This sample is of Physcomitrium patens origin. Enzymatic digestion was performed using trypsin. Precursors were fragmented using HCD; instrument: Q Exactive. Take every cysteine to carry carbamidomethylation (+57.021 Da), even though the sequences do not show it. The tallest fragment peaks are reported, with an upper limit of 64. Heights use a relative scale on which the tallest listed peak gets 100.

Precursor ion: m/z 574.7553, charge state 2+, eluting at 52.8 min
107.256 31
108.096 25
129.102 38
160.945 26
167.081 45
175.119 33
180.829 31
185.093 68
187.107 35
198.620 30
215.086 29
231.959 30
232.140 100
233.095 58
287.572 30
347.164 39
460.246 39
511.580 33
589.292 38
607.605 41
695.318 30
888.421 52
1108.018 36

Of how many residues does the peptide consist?
A total of 10 residues.

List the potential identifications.
* EMNGQELDGR (high, 99%)

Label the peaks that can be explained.
y1 175.119; y2 232.140; a2 233.095; y3 347.164; y4 460.246; y5 589.292; y8 888.421

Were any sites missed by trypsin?
None were missed.

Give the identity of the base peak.
The peak at m/z 232.140 is y2: the last 2 residues (GR), charge 1+.